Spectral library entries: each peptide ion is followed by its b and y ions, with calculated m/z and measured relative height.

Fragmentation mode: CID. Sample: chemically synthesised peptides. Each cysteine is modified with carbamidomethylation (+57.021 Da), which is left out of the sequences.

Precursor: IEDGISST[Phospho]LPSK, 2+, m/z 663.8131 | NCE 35
234.145 = 3.00 y2
243.134 = 16.00 b2
331.198 = 58.98 y3
358.161 = 12.00 b3
400.184 = 1.00 y7(2+)
415.182 = 14.00 b4
444.282 = 16.00 y4
456.726 = 2.00 y8(2+)
485.236 = 1.00 y9(2+)
528.266 = 39.99 b5
542.750 = 2.00 y10(2+)
607.271 = 10.00 y11(2+)
615.298 = 32.01 b6
625.296 = 8.00 y5
702.330 = 7.00 b7
712.328 = 18.01 y6
799.360 = 100.00 y7
883.344 = 4.00 b8
912.444 = 5.00 y8
969.465 = 11.00 y9
996.429 = 17.00 b9
1084.492 = 39.99 y10
1180.513 = 1.00 b11
1213.535 = 1.00 y11

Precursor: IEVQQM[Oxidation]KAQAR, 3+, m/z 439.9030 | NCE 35
243.134 = 20.00 b2
342.202 = 2.00 b3
360.695 = 1.00 y6(2+)
374.215 = 2.00 y3
424.724 = 4.00 y7(2+)
445.252 = 1.00 y4
488.753 = 13.00 y8(2+)
538.287 = 100.00 y9(2+)
602.809 = 25.00 y10(2+)

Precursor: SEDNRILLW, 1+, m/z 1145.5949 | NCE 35
602.253 = 6.00 b5
700.450 = 3.00 y5
715.337 = 2.00 b6
814.493 = 100.00 y6
828.421 = 6.00 b7
929.520 = 16.00 y7
941.505 = 18.01 b8